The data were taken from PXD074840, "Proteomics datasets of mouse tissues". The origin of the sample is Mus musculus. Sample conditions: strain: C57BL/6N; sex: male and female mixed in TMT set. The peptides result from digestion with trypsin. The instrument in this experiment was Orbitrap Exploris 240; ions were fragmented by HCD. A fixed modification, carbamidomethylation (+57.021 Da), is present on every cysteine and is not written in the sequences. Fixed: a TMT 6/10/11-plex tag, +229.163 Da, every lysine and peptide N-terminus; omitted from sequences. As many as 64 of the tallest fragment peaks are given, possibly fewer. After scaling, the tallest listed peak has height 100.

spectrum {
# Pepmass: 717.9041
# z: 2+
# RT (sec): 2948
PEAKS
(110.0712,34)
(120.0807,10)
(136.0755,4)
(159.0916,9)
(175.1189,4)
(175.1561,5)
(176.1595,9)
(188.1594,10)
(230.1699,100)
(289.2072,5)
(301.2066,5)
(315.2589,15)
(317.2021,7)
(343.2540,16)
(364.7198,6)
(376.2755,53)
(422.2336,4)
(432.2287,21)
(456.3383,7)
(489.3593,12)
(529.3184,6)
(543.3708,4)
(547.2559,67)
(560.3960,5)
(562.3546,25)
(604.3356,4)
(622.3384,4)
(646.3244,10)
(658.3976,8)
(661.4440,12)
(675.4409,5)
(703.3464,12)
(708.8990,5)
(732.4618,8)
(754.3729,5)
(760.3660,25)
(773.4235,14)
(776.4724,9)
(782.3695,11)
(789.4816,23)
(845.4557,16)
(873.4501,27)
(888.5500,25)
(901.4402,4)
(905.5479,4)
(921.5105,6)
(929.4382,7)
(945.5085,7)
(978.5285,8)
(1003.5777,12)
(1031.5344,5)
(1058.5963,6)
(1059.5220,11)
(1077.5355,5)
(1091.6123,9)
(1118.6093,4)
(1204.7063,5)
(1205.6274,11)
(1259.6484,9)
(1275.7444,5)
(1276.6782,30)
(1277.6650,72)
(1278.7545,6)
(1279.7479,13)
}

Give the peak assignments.
y(1) +K 376.2755 | y(2) +W 562.3546 | y(3) +L 675.4409 | y(4) +G 732.4618 | y(5) +G 789.4816 | y(6) +V 888.5500 | y(7) +D 1003.5777 | y(8) +D 1118.6093 | b(1) +S 317.2021 | b(2) +D 432.2287 | b(3) +D 547.2559 | b(4) +V 646.3244 | b(5) +G 703.3464 | b(6) +G 760.3660 | b(7) +L 873.4501 | b(8) +W 1059.5220 | a(1) 289.2072 | a(7) 845.4557 | a(8) 1031.5344 | parent-H2O²⁺ 708.8990 | imm. W 159.0916 | cleaved tag 230.1699

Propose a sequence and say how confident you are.
1. SDDVGGLWK (near certain, 99%)